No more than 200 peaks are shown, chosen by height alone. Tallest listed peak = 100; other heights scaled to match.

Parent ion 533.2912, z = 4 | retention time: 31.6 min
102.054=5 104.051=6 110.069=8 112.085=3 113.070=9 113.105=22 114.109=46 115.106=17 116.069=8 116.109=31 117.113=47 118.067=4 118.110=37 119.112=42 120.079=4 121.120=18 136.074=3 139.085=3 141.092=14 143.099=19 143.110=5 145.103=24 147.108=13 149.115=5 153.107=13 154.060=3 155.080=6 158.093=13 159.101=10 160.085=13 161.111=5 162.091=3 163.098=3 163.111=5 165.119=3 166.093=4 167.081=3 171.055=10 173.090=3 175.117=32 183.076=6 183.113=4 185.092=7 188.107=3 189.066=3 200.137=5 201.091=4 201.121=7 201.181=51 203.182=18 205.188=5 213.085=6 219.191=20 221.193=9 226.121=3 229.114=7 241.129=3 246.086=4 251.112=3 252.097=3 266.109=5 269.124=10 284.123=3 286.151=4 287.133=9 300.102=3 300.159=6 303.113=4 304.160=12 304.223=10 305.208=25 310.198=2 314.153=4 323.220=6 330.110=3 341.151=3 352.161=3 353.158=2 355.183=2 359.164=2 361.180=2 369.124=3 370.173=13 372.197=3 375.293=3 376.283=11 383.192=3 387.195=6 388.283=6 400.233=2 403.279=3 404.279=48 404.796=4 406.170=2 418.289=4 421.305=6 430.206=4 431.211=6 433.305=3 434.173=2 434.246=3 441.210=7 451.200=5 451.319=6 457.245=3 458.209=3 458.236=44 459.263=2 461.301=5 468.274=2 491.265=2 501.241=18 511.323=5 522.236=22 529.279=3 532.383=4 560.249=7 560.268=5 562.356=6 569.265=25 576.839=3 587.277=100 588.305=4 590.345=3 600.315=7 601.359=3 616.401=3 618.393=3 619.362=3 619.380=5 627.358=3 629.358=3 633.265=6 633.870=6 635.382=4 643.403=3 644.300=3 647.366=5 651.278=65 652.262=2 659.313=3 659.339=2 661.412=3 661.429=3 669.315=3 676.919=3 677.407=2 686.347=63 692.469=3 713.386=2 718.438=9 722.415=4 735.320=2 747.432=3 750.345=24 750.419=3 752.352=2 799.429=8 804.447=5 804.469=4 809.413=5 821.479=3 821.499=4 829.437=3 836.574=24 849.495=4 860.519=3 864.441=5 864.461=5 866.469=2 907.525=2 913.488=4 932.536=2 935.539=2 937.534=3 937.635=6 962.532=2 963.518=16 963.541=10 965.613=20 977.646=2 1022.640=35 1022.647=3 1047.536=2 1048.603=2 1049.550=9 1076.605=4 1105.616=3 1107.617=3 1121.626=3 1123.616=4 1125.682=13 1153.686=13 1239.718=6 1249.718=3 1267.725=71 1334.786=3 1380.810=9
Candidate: (itraq8)-VK(itraq8)EGMNIVEAM(ox)ER (confidence 0.99)
PTMs: an iTRAQ 8-plex tag on the N-terminus, an iTRAQ 8-plex tag on K2 and oxidation on M11; Molecular formula: C76[13C]14H156N24[15N]2O28S2; Backbone bonds with an ion: 12 of 12; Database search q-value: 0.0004; From protein: Peptidyl-prolyl cis-trans isomerase A (Ppia, P17742); Location: 132-144; Organism: Mus musculus; Neutral mass: 2129.136 Da
Annotation:
y5-CH4SO	587.277
b6	1267.725
y5	651.278
y6-CH4SO	686.347
b1	404.279
reporter	117.113
reporter	114.109
y4-CH4SO	458.236
reporter	119.112
reporter	118.110
b4	1022.640
y1	175.117
reporter	116.109
y6	750.345
b2	836.574
reporter	113.105
y4	522.236
b3	965.613
reporter	121.120
reporter	115.106
b5	1153.686
y1-NH3	158.093
a5	1125.682
y2	304.160
a1	376.283
b7	1380.810
y2-NH3	287.133
y7-CH4SO	799.429
y3-CH4SO	387.195
y5-H2O	633.265
immonium M	104.051
a3	937.635
immonium E	102.054
y3	451.200
y2-H2O	286.151
internal-GMN	303.113
immonium R-NH3	112.085
b6-H2O	1249.718
y3-NH3	434.173

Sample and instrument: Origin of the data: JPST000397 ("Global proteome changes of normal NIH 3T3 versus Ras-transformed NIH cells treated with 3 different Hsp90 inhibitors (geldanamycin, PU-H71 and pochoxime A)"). The sample was prepared from Mus musculus. The sample: material: cultured fibroblast cells; time: 24 h treatment; medium: DMEM with 10% fetal bovine serum; mixed in run: normal NIH-3T3 and Ras-transformed NIH-3T3 cells treated with vehicle (DMSO), geldanamycin, PU-H71 or pochoxime A. The proteins had been digested by trypsin. MS/MS acquired on TripleTOF 5600.